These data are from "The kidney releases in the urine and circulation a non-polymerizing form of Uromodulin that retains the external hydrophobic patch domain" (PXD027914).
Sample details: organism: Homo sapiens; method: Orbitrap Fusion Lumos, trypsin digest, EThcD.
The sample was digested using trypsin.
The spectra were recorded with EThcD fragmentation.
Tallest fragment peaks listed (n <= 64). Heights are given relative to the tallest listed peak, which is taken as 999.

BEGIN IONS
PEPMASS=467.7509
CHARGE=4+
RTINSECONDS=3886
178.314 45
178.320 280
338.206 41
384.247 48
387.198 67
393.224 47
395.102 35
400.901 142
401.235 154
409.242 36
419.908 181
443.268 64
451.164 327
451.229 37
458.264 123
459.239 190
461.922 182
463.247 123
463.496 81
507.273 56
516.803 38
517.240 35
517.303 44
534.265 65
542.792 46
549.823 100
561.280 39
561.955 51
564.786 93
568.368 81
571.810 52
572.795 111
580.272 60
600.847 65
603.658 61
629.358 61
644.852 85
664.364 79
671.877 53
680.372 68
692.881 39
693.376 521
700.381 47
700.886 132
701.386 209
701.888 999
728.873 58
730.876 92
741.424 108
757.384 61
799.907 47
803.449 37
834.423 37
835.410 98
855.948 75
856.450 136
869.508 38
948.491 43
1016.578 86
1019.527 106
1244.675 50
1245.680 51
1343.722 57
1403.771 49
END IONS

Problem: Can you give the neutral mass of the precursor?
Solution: The expression (m/z − 1.00728) × 4 evaluates to 1866.974 Da.

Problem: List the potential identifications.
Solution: IAGPGNTIDYIRDGHLR, 0.99

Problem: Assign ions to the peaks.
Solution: z3+ (409.242); parent-H2O++++ (463.247); parent-NH3++++ (463.496); z8++ (507.273); y15+++ (561.955); z9++ (564.786); y9++ (572.795); c12++ (644.852); z12++ (728.873); c14++ (730.876); c8+ (741.424); z13++ (757.384); z15++ (834.423); c16++ (855.948); c9+ (856.450)

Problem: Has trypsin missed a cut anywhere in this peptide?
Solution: Cleavage did not occur after R12; the total is 1.